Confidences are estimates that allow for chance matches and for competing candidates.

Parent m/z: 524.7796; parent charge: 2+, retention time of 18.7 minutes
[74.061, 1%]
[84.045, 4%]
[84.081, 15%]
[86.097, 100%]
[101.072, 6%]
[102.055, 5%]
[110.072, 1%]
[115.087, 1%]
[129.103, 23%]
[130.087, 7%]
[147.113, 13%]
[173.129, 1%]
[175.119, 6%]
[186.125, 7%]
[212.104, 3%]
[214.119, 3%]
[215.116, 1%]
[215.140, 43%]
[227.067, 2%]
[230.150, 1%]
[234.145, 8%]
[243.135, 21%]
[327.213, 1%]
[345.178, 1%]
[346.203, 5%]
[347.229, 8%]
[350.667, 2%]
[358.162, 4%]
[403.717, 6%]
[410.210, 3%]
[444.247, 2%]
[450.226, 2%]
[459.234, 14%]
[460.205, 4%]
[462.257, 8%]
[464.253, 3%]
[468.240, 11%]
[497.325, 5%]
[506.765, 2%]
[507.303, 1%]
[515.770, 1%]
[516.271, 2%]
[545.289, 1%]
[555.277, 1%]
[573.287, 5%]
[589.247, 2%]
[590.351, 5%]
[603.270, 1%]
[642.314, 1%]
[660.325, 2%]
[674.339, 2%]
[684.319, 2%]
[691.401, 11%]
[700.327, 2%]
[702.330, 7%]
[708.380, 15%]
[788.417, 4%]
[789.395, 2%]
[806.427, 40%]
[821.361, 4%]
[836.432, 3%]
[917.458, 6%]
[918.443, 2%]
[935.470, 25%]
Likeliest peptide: IEDTKDLSK (0.99)
Modified residues: none
Chemical formula: C44H77N11O18
Calculated monoisotopic mass: 1047.5448 Da
Precursor error: -0.2 ppm
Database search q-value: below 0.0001
Measured neutral mass: 1047.545 Da
Order not fixed by the main ion series: none
Peak identities:
74.06  Imm-T
84.05  Imm-E-H2O
84.08  Imm-K-NH3
86.10  Imm-L/I
102.06  Imm-E
129.10  y1-H2O
130.09  y1-NH3
147.11  y1
215.14  a2
230.15  internal TK
234.15  y2
243.14  b2
345.18  internal DTK
346.20  y6^2+
347.23  y3
358.16  b3
403.72  y7^2+
444.25  y4-H2O
459.23  y8-H2O^2+
460.21  internal DTKD
462.26  y4
468.24  y8^2+
515.77  p-H2O^2+
516.27  p-NH3^2+
590.35  y5
674.34  a6
684.32  b6-H2O
691.40  y6
702.33  b6
788.42  y7-H2O
789.40  y7-NH3
806.43  y7
917.46  y8-H2O
918.44  y8-NH3
935.47  y8

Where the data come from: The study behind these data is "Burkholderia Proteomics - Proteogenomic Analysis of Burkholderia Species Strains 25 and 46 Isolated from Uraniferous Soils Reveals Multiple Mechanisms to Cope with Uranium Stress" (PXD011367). The sample was prepared from Burkholderia sp. H5.7(2011). Conditions of this sample: strain: SRS-46; genome: SAMN08567954; material: cells; treatment: untreated (no uranium); dose: 0 µM uranium; time: 1 day; medium: 4 M medium with 0.04% yeast extract. Peptides were generated by digestion with trypsin. Acquisition instrument: Q Exactive.